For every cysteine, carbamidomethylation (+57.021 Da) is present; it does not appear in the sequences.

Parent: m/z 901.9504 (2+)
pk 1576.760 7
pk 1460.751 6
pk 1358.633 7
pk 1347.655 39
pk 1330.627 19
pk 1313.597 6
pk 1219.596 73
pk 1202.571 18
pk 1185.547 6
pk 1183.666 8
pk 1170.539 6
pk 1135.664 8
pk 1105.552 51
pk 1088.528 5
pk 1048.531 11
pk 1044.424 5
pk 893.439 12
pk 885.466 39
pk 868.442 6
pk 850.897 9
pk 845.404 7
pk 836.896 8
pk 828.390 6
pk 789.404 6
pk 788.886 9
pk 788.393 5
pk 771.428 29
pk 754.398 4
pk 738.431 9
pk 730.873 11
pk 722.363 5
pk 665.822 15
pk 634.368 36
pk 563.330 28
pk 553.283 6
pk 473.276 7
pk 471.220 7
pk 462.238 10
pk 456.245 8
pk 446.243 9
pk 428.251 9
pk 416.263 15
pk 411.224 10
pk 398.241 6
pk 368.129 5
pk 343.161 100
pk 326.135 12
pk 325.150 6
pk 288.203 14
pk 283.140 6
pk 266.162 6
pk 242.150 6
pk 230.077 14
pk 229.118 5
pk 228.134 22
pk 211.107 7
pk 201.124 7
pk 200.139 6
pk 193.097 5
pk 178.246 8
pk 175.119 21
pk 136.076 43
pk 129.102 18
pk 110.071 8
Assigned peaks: 110.071 is imm(H), 136.076 is imm(Y), 175.119 is y1, 200.139 is a2, 201.124 is internal-DL-CO, 211.107 is b2-NH3, 228.134 is b2, 229.118 is internal-DL, 230.077 is internal-ND, 242.150 is internal-LQ, 288.203 is y2, 325.150 is b3-H2O, 326.135 is b3-NH3, 343.161 is b3, 416.263 is y3, 428.251 is a4, 456.245 is b4, 471.220 is internal-NDLQ, 553.283 is y9++, 563.330 is y4, 634.368 is y5, 665.822 is y11-NH3++, 722.363 is y12-NH3++, 730.873 is y12++, 754.398 is y6-NH3, 771.428 is y6, 788.393 is y13++, 836.896 is y14-NH3++, 845.404 is y14++, 868.442 is y7-NH3, 885.466 is y7, 893.439 is precursor-NH3++, 1048.531 is y8, 1088.528 is y9-NH3, 1105.552 is y9, 1202.571 is y10-NH3, 1219.596 is y10, 1330.627 is y11-NH3, 1347.655 is y11, 1460.751 is y12
Proposed peptide: INDLQNGYNHAFQLR (high)
Mods: none; Elemental formula: C79H119N25O24; Calculated mass: 1801.8860 Da; Mass error: +0.1 ppm; Explained intensity: 80%; Backbone bonds with an ion: 14 of 14; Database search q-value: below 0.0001; Order not fixed by the main ion series: none

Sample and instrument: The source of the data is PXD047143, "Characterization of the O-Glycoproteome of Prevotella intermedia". The sample was sourced from Prevotella intermedia ATCC 25611 = DSM 20706. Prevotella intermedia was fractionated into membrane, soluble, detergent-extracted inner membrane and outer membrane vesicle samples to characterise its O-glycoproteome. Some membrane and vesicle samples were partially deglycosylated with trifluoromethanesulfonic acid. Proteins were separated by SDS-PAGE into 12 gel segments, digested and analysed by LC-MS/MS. Digest: trypsin. Instrument = Orbitrap Fusion Lumos.